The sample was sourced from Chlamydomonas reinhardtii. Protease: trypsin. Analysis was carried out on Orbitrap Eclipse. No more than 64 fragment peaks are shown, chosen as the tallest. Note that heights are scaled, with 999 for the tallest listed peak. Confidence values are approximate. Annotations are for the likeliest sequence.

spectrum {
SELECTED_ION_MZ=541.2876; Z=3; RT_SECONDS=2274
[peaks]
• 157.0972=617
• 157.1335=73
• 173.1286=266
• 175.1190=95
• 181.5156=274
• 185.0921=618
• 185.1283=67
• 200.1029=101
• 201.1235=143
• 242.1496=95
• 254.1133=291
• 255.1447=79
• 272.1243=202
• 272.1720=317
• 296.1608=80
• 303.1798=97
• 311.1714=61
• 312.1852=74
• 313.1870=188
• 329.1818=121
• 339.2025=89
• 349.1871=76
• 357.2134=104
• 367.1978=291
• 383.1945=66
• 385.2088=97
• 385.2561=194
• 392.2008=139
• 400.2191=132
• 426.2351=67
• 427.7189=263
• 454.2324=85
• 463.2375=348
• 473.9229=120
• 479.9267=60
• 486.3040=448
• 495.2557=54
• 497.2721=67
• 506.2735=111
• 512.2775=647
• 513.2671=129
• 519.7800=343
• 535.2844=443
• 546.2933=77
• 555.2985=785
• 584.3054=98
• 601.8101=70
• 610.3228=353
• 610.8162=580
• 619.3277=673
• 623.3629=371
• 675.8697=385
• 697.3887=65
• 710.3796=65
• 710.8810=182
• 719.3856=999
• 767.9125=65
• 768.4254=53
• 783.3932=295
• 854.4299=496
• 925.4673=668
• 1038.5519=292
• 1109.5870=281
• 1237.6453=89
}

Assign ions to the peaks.
y1 +R	175.1190
y2 +P	272.1720
y3 +L	385.2561
y4 +T	486.3040
y5 +H	623.3629
y5²⁺	312.1852
y6 +C[Carbamidomethyl]	783.3932
y6²⁺	392.2008
y7 +A	854.4299
y7²⁺	427.7189
y8 +A	925.4673
y8²⁺	463.2375
y9 +L	1038.5519
y9²⁺	519.7800
y10 +A	1109.5870
y10²⁺	555.2985
y11 +Q	1237.6453
y11²⁺	619.3277
y12²⁺ +L	675.8697
y13²⁺ +S	719.3856
y13³⁺	479.9267
y14²⁺ +P	767.9125
y14³⁺	512.2775
b2 +SP	185.0921
b3 +S	272.1243
b4 +L	385.2088
b5 +Q	513.2671
b6 +A	584.3054
b7 +L	697.3887
b8 +A	768.4254
y2-NH3	255.1447
y5-H2O²⁺	303.1798
y6-H2O²⁺	383.1945
y8-H2O²⁺	454.2324
y10-H2O²⁺	546.2933
y11-H2O²⁺	610.3228
y11-NH3²⁺	610.8162
y13-H2O²⁺	710.3796
b3-H2O	254.1133
b4-H2O	367.1978
b5-H2O	495.2557
a2	157.0972
a4	357.2134
precursor-H2O³⁺	535.2844
int(AL-CO)	157.1335
int(SL-CO)	173.1286
int(AL)	185.1283
int(QA)	200.1029
int(SL)	201.1235
int(LQ)	242.1496
int(SLQ-H2O)	311.1714
int(LQA)	313.1870
int(SLQ)	329.1818
int(SLQA)	400.2191
int(PSLQ)	426.2351
int(PSLQA)	497.2721

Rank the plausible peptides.
SPSLQALAAC[Carbamidomethyl]HTLPR - 0.99